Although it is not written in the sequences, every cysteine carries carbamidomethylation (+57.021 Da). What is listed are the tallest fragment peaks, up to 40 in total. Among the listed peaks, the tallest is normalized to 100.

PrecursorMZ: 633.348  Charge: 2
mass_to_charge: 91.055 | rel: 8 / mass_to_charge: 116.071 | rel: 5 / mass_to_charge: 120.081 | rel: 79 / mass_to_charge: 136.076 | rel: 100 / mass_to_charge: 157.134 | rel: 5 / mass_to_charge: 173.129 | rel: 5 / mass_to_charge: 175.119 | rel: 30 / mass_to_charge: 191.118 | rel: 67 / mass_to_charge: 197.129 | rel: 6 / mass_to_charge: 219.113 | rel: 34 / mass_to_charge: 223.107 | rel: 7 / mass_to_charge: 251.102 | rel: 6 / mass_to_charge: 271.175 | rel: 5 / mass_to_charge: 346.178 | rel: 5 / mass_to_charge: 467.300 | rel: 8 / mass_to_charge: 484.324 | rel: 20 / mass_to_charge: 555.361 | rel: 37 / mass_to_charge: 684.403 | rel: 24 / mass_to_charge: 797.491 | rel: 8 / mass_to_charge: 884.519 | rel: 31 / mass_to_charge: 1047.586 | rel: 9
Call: AFYSLEAPVLR, probability 0.95
Intensity explained: 94%; Cleavages seen: 7 of 10; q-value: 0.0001; Precursor neutral mass: 1264.681 Da
Ions assigned:
- imm. F, 120.081
- imm. Y, 136.076
- y1, 175.119
- a2, 191.118
- int PV, 197.129
- b2, 219.113
- int YS-CO, 223.107
- int YS, 251.102
- y2-NH3, 271.175
- y4-NH3, 467.300
- y4, 484.324
- y5, 555.361
- y6, 684.403
- y7, 797.491
- y8, 884.519
- y9, 1047.586

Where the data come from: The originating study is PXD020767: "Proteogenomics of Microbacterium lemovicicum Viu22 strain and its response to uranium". The sample was obtained from Microbacterium sp. LEw-1055. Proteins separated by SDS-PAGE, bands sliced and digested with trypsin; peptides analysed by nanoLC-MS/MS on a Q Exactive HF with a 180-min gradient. The sample: strain: Viu22. Protein digestion was performed with trypsin. Spectra from Q Exactive HF.